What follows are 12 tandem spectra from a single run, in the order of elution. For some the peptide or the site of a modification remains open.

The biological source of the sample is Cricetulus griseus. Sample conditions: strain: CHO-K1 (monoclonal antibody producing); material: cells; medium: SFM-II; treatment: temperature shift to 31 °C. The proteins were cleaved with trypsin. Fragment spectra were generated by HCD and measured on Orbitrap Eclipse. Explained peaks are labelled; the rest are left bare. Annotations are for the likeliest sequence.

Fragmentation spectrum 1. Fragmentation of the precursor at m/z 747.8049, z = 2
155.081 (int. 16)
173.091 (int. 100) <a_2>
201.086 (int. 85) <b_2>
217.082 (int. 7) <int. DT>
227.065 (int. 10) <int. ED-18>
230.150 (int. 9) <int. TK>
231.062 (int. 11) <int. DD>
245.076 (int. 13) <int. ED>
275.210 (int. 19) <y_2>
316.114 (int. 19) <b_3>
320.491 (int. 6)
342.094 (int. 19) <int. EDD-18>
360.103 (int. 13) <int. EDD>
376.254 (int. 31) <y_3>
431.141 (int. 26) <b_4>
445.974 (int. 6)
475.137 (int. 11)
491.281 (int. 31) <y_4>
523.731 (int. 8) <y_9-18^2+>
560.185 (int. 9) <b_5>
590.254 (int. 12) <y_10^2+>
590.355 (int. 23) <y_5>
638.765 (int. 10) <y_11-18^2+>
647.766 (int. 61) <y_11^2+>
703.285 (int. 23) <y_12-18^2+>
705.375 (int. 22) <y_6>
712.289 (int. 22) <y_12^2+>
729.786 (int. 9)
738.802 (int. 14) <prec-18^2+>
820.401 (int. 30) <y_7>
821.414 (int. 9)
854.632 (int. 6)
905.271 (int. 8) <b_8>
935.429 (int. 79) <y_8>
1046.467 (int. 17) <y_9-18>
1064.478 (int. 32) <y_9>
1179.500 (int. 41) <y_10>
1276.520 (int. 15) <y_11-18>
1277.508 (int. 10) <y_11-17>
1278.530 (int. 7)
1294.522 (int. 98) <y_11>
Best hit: AEDDEDDDVDTKK - secure, 99%
Matched intensity: 93%; Neutral mass: 1493.595 Da

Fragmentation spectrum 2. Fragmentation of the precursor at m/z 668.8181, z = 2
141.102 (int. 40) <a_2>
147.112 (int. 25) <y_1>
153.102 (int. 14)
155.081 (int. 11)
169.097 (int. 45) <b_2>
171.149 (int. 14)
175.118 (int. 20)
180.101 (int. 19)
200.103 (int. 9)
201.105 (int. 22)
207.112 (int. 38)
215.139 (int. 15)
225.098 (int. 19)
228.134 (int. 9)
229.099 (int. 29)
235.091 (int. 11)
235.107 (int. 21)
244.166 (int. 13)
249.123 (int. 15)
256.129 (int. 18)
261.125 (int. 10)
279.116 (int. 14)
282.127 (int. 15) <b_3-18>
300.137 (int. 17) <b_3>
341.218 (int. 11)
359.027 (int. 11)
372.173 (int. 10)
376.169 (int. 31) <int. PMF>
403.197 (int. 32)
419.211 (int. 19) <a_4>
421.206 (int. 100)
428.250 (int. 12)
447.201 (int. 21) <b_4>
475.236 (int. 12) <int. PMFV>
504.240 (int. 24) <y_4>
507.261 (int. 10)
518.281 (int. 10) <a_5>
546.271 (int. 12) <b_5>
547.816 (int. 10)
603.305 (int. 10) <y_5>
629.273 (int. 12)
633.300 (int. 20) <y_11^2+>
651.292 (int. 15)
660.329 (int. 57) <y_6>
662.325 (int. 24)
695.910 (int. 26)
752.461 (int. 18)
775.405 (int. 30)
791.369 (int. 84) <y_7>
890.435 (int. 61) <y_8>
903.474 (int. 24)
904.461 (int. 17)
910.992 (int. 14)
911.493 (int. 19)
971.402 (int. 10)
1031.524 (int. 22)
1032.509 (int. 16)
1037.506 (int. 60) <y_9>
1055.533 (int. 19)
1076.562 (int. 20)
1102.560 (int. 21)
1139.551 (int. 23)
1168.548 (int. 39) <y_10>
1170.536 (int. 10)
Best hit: APMFVMGVNQDK - secure, 99%
Matched intensity: 41%; Neutral mass: 1335.622 Da

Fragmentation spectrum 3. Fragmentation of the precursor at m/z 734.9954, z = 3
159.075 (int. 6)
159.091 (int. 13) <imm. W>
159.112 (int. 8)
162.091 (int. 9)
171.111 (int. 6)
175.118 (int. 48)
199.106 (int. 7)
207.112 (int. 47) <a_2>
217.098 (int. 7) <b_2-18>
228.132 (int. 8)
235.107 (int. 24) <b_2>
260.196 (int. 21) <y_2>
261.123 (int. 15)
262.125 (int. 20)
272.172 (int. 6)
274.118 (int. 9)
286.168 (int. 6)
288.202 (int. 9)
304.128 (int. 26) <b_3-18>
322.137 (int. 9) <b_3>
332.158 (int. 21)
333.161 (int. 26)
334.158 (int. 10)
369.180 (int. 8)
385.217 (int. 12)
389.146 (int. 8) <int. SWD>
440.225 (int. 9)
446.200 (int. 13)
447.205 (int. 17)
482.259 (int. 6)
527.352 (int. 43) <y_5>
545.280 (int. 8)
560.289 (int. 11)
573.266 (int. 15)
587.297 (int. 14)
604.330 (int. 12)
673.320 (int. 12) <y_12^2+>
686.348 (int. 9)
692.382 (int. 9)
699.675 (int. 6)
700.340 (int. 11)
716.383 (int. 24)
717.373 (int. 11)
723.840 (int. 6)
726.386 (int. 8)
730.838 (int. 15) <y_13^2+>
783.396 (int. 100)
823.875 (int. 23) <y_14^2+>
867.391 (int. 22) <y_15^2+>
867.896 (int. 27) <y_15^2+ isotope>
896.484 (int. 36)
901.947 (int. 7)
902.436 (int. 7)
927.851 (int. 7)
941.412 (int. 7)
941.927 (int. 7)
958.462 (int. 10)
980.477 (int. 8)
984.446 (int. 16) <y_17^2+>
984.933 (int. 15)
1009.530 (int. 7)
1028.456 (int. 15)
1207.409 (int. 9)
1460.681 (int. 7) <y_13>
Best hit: FSSFSWDNC[Carbamidomethyl]DEGKDPAVIK picked at isotope +1 - secure, 99%
Matched intensity: 33%; Neutral mass: 2201.964 Da (M+1 peak)

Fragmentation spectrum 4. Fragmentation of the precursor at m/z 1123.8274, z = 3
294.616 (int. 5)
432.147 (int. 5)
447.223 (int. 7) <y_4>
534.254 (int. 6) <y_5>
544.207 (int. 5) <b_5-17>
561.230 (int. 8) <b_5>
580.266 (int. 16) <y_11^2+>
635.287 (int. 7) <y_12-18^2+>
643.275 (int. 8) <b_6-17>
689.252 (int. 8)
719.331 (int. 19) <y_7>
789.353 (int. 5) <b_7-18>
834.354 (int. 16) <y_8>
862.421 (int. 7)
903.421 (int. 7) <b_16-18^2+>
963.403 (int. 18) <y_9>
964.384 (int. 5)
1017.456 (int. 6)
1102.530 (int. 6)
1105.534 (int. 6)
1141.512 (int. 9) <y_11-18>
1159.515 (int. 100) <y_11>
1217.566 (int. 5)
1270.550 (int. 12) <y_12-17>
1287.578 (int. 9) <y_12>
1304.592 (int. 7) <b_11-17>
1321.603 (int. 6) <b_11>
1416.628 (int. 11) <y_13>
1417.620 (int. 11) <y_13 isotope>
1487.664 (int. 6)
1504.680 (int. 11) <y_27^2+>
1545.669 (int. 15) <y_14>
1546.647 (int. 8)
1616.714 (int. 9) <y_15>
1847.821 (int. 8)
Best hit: QTMAEVFEKEQSIC[Carbamidomethyl]AAEEQPVEDGQSDANK picked at isotope +1 - probable, 85%
Matched intensity: 81%; Neutral mass: 3368.460 Da (M+1 peak)

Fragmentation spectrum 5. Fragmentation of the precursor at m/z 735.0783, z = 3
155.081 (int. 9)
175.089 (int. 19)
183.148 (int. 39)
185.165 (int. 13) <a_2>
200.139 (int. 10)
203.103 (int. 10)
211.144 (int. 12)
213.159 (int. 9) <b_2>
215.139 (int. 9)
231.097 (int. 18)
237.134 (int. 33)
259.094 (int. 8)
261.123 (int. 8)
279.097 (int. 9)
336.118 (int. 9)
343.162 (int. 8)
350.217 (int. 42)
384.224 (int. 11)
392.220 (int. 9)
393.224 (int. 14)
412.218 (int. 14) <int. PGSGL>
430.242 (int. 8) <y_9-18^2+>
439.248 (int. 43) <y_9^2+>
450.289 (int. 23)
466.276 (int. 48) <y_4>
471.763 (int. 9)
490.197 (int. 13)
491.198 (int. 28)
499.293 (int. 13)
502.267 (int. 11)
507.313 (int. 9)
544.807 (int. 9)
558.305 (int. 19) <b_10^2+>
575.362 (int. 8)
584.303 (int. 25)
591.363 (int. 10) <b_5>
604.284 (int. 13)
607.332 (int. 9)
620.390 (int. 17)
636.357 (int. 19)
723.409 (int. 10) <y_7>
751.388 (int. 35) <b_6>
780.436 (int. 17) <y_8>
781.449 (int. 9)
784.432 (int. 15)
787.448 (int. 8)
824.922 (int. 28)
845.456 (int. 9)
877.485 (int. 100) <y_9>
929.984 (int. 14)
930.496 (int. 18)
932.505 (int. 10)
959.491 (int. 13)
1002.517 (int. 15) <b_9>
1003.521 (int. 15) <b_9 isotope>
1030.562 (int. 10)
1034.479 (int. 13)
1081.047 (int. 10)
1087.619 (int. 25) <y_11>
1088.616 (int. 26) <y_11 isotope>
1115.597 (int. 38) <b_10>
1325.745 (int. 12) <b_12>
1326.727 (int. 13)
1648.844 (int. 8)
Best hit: LVQHLC[Carbamidomethyl]PPGLPIPGSGLPPPR picked at isotope +1 - probable, 90%
Matched intensity: 41%; Neutral mass: 2202.213 Da (M+1 peak)

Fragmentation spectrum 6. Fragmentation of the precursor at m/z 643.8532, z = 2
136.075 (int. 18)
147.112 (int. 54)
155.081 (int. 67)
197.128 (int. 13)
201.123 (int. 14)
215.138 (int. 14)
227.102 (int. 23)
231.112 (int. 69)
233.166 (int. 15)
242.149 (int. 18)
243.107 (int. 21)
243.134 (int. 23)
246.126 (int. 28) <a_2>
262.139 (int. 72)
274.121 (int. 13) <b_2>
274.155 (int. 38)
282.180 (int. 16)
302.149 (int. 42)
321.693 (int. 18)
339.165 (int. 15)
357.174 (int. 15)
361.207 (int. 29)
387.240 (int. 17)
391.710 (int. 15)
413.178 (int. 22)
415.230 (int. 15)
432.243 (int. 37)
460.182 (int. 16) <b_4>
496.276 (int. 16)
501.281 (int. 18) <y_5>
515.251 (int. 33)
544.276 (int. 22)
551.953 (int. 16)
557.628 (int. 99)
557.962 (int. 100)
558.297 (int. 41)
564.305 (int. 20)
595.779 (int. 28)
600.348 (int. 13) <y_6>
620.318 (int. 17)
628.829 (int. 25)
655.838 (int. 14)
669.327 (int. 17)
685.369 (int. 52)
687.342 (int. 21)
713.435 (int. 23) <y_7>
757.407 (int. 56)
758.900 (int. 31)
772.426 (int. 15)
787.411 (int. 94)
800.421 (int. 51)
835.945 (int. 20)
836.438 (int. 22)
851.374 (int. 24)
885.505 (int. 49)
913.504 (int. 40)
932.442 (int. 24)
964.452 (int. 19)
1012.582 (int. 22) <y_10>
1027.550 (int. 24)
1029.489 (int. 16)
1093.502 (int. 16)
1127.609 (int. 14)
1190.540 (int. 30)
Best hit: C[Carbamidomethyl]LADILVATPGR picked at isotope +1 - favoured, 65%
Neutral mass: 1285.692 Da (M+1 peak)

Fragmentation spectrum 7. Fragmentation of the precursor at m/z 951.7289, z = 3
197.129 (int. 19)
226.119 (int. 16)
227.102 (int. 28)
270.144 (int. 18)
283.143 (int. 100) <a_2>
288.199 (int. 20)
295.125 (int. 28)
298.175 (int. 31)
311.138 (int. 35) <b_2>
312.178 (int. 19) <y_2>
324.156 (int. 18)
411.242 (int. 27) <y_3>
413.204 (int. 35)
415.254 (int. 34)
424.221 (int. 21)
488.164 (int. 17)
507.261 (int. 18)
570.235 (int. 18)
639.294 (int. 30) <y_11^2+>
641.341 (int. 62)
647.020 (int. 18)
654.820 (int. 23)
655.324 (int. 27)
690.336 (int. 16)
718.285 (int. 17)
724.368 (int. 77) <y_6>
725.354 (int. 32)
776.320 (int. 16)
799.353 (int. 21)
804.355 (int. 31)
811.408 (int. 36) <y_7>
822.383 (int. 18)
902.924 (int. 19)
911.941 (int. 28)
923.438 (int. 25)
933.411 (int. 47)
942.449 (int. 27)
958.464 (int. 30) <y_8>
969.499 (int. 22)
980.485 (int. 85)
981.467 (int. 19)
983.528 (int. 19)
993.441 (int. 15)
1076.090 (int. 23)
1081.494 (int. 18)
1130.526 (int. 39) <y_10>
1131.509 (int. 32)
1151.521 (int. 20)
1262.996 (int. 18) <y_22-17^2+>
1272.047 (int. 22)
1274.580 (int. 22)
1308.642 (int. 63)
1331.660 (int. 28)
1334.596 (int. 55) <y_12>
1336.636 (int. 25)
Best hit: FYEEEEN[Deamidated]GGFWEGFGDFSPTDVHR picked at isotope +1 - favoured, 75%; else FYEEEENGGFWEGFGDFSPTDVHR picked at isotope +2 - outside chance, 15%
The extra dalton could be deamidation or an isotope peak.
Neutral mass: 2852.165 Da (M+1 peak)

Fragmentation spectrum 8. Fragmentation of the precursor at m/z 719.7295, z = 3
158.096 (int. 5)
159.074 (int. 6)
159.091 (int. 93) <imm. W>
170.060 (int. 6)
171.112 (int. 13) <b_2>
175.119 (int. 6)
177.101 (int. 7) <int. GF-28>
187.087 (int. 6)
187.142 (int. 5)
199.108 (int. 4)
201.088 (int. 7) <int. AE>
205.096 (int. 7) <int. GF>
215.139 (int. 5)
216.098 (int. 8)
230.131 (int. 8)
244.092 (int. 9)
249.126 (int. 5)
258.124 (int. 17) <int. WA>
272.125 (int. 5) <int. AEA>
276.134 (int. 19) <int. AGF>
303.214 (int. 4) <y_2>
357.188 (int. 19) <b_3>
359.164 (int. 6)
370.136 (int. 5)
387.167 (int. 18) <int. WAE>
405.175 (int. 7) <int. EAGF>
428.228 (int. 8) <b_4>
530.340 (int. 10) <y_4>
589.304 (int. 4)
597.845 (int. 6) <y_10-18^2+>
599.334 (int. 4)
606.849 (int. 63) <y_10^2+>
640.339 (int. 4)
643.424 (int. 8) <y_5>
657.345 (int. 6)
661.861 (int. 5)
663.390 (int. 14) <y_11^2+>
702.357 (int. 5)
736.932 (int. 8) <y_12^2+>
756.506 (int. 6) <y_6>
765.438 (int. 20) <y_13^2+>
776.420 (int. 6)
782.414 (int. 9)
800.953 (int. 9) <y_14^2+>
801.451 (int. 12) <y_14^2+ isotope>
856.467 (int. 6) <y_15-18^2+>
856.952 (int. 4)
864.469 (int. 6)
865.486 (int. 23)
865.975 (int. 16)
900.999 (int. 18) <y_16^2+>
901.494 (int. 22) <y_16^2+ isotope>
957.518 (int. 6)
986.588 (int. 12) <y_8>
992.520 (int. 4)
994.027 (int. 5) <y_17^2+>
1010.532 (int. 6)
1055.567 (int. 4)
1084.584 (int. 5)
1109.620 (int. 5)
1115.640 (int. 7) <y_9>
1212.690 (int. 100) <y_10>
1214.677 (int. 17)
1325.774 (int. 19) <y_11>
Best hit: AVWAEAGFLPETELLNLRK - secure, 99%
Matched intensity: 72%; Neutral mass: 2156.167 Da

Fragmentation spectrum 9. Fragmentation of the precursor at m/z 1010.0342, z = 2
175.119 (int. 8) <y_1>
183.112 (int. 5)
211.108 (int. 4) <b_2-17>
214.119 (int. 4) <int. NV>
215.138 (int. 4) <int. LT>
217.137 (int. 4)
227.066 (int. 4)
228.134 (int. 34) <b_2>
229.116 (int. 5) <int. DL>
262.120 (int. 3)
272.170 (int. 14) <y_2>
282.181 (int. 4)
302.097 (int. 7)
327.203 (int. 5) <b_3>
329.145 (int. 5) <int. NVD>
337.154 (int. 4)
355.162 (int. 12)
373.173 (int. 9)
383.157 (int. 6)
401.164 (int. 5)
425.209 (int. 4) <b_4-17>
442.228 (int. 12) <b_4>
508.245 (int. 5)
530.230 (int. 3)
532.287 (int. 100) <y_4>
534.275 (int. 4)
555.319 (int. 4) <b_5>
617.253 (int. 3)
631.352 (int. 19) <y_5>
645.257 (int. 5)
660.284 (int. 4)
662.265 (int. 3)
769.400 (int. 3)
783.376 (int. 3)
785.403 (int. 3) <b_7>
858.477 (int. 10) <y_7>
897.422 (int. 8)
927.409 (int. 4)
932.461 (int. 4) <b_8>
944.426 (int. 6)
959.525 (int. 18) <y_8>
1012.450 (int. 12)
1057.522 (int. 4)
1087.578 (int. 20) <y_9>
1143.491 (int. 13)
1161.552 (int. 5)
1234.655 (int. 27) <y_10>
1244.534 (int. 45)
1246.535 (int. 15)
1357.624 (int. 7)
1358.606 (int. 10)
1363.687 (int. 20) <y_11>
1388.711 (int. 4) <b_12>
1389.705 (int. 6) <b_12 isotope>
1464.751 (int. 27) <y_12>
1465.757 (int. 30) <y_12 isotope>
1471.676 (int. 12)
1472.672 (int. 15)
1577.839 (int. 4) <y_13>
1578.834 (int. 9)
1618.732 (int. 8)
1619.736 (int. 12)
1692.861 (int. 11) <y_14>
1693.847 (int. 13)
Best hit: LNVDLTEFQTNLVPYPR - probable, 90%
Matched intensity: 58%; Neutral mass: 2018.054 Da

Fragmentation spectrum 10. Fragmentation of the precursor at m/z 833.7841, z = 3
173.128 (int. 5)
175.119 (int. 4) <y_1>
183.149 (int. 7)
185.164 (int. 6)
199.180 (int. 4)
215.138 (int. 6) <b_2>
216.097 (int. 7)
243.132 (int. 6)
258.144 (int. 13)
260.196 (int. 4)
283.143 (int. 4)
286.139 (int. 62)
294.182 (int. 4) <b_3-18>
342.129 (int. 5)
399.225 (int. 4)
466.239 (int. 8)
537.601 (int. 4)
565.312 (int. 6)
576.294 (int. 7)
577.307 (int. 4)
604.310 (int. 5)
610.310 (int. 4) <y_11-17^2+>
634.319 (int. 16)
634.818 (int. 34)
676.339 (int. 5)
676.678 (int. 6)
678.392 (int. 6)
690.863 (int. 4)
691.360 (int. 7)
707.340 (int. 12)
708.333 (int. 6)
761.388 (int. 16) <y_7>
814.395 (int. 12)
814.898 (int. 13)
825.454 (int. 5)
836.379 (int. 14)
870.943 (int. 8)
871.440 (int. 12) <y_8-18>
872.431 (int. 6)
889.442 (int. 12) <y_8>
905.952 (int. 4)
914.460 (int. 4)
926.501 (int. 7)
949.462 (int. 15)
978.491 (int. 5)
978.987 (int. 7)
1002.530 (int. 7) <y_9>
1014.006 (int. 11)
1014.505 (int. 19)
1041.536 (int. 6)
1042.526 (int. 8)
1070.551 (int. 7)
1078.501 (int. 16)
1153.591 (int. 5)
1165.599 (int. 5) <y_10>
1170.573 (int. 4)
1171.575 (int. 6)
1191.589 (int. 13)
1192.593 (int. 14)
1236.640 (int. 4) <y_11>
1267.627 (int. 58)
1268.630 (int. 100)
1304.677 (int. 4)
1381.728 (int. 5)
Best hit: LTPIPSISPDLQAYLQGNTQVSR picked at isotope +1 - probable, 90%
Matched intensity: 11%; Neutral mass: 2498.330 Da (M+1 peak)

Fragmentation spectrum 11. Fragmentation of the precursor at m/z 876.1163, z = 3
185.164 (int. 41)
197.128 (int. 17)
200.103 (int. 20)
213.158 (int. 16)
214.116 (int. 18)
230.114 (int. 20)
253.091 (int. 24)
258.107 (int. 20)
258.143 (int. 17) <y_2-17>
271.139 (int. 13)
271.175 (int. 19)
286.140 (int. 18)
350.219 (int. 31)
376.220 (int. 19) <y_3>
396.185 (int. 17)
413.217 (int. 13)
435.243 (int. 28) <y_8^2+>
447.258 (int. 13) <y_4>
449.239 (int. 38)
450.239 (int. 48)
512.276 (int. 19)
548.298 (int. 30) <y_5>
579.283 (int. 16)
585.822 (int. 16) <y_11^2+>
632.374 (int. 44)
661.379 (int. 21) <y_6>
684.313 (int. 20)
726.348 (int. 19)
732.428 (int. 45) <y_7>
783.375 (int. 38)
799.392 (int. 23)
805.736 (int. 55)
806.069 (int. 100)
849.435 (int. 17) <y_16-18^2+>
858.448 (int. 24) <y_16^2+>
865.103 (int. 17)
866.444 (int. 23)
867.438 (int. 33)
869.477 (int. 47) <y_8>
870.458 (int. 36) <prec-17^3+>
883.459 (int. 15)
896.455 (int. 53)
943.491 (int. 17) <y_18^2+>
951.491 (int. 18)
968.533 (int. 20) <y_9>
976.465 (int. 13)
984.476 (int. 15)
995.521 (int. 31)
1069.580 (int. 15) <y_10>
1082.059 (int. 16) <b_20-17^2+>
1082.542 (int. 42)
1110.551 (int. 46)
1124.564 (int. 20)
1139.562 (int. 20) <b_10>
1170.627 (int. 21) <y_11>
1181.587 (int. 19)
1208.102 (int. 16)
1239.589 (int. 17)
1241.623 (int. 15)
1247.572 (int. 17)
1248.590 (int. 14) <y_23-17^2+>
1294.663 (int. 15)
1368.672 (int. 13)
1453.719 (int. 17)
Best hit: IIHDN[Deamidated]FGIVEGLM[Oxidation]TTVHAITATQK - probable, 90%
Matched intensity: 27%; Neutral mass: 2625.327 Da

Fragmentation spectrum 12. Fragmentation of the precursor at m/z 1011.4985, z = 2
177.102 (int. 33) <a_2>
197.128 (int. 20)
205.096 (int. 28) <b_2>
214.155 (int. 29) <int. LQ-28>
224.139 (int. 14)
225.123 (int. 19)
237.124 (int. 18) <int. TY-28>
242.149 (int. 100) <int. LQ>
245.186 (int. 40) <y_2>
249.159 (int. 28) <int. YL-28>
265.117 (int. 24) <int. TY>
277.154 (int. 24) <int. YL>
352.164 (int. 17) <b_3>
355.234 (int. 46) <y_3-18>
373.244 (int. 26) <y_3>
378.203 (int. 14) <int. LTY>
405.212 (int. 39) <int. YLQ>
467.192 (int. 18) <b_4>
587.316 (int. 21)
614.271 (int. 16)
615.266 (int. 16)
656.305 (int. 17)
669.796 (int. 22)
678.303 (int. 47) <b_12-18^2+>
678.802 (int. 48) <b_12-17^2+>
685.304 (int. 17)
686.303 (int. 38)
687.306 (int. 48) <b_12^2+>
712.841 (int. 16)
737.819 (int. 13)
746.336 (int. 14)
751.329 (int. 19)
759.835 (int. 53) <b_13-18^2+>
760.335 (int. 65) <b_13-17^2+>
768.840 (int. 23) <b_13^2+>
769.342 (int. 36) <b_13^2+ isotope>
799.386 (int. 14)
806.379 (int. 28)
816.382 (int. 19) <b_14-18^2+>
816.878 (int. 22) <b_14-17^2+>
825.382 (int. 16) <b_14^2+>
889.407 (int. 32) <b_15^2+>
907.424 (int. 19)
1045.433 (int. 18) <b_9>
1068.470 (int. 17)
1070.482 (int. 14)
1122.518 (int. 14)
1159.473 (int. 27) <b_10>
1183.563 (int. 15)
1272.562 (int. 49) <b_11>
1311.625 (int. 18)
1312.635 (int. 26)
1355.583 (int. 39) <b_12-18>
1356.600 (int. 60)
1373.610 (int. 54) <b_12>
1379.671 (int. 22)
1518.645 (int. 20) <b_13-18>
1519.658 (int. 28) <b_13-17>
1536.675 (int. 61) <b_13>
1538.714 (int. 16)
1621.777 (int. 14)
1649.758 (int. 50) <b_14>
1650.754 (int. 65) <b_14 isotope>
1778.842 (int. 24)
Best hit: GFFDPNTHENLTYLQLL - secure, 99%
Matched intensity: 70%; Neutral mass: 2020.982 Da